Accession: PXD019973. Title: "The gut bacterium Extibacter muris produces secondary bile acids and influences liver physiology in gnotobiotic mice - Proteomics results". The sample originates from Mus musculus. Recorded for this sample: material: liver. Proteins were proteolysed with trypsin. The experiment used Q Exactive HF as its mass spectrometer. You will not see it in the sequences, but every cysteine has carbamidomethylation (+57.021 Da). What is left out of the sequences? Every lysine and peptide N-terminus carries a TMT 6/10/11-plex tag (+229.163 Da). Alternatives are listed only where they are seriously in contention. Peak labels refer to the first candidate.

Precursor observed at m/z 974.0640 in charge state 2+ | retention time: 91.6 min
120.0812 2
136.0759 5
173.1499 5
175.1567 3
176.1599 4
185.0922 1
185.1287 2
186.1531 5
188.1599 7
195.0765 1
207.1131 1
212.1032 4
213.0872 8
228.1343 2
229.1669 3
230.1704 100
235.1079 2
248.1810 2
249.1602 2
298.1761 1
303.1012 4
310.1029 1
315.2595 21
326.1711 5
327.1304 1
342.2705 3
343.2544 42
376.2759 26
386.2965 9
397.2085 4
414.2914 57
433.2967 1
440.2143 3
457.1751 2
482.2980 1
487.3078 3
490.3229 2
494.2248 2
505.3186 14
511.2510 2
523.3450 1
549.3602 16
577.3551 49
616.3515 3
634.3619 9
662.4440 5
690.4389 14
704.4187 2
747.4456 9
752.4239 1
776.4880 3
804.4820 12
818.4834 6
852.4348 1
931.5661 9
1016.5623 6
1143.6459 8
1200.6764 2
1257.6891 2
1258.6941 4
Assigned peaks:
230.17 → intact tag
414.29 → b2
577.36 → b3
343.25 → b1
376.28 → y1
315.26 → a1
549.36 → a3
505.32 → y2
690.44 → b4
804.48 → b5
931.57 → y6
747.45 → y4
634.36 → y3
386.30 → a2
1143.65 → y8
213.09 → int. PD
818.48 → y5
1016.56 → b7
662.44 → a4
136.08 → immonium Y
326.17 → int. PDL
397.21 → int. PDLA
212.10 → int. NP
616.35 → y3-H2O
440.21 → int. INPD
776.49 → a5
487.31 → y2-H2O
235.11 → int. AY
1257.69 → y9
185.13 → int. LA
228.13 → int. IN
1200.68 → b9
327.13 → int. NPD
207.11 → int. AY-CO
185.09 → int. PD-CO
Best match: LAYINPDLALEEK - almost certain, 99%
Mods: only the fixed ones
Calculated monoisotopic mass: 1946.1130 Da
Bonds covered: 11 of 12
Source protein: Stress-induced-phosphoprotein 1 (Stip1, Q60864)
Protein positions: 352-364
Species: Mus musculus
Observed mass: 1946.113 Da
Residues whose order the peaks leave open: P6-D7